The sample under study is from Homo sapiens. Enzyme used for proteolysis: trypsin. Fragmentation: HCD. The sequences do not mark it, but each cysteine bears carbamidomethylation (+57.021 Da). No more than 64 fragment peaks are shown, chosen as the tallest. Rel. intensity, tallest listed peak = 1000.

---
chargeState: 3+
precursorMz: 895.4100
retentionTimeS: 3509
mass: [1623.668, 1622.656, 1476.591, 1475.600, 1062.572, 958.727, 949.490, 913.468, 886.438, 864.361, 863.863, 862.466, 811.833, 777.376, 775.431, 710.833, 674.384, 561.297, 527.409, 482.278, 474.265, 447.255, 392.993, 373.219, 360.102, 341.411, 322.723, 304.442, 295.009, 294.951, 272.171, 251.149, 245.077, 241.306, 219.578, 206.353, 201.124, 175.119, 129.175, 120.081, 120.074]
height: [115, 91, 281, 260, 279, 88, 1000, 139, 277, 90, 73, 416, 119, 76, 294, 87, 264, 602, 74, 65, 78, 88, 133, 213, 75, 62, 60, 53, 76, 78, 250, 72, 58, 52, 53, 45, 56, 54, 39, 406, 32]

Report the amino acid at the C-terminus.
Arginine, R.

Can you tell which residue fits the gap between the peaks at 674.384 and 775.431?
The separation is 101.047, consistent with threonine (T) at residue mass 101.048.

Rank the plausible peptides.
1) HLSFSGSGIDDDEDFISSTISTTPR | 99%

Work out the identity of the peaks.
175.119 = y1, 272.171 = y2, 373.219 = y3, 474.265 = y4, 561.297 = y5, 674.384 = y6, 775.431 = y7, 862.466 = y8, 949.490 = y9, 1062.572 = y10, 251.149 = b2, 886.438 = b9, 1475.600 = b14, 1622.656 = b15, 811.833 = b15^2, 201.124 = internal LS, 245.077 = internal DE, 360.102 = internal DDE, 120.081 = F immonium, 1476.591 = b14 isotope, 1623.668 = b15 isotope

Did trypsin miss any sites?
It has none.

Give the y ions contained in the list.
y1, y2, y3, y4, y5, y6, y7, y8, y9 and y10.

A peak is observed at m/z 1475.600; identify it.
Ion b14 is the peak at m/z 1475.600: the first 14 residues (HLSFSGSGIDDDED), charge 1+.

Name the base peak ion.
The ion observed at m/z 949.490 is y9. It represents the last 9 residues (SSTISTTPR), charge 1+.